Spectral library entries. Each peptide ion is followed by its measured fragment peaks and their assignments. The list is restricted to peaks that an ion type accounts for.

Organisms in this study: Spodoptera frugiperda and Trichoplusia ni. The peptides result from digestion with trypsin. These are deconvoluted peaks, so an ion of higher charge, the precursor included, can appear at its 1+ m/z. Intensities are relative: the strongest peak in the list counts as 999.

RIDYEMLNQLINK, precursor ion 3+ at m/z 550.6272
• 129.1021 : 47 y1-H2O
• 136.0759 : 78 immonium Y
• 147.1127 : 65 y1
• 228.1339 : 52 int. LN
• 243.1091 : 68 int. NQ
• 261.1562 : 160 y2
• 356.1927 : 61 int. LNQ
• 374.2401 : 127 y3
• 385.2212 : 173 b3
• 487.3262 : 50 y4
• 548.2866 : 181 b4
• 598.3622 : 45 y5-NH3
• 649.3279 : 54 a5
• 677.3270 : 897 b5
• 729.4232 : 397 y6
• 780.3712 : 130 a6
• 808.3641 : 999 b6
• 842.5131 : 143 y7
• 893.4578 : 58 a7
• 921.4501 : 54 b7
Match confidence: 0.99

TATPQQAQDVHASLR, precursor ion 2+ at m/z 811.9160
• 145.0975 : 40 a2
• 173.0922 : 97 b2
• 175.1192 : 37 y1
• 198.1241 : 33 int. PQ-CO
• 226.1189 : 127 int. PQ
• 257.1246 : 12 int. QQ
• 274.1399 : 34 b3
• 288.2046 : 16 y2
• 309.1552 : 26 int. TPQ-H2O
• 327.1638 : 24 int. TPQ
• 354.1773 : 91 int. PQQ
• 375.2350 : 58 y3
• 425.2170 : 30 int. PQQA
• 446.2723 : 93 y4
• 455.2263 : 16 int. TPQQ
• 481.2425 : 15 b5-H2O
• 499.2550 : 10 b5
• 553.2716 : 11 int. PQQAQ
• 583.3320 : 148 y5
• 609.3042 : 31 b6-H2O
• 617.8199 : 36 y11-H2O²⁺
• 618.3128 : 71 y11-NH3²⁺
• 666.3466 : 11 y12-H2O²⁺
• 668.3011 : 33 int. PQQAQD
• 680.3316 : 11 b7-H2O
• 682.4006 : 160 y6
• 797.4274 : 126 y7
• 802.9113 : 16 parent-H2O²⁺
• 908.4617 : 24 y8-NH3
• 925.4863 : 211 y8
• 979.4939 : 15 y9-NH3
• 996.5229 : 370 y9
• 1106.5684 : 75 y10-H2O
• 1107.5580 : 89 y10-NH3
• 1124.5823 : 372 y10
• 1235.6176 : 66 y11-NH3
• 1252.6387 : 144 y11
• 1332.6669 : 102 y12-NH3
• 1349.6927 : 999 y12
• 1432.7295 : 60 y13-H2O
• 1450.7405 : 133 y13
• 1622.8241 : 47 parent
Match confidence: 0.99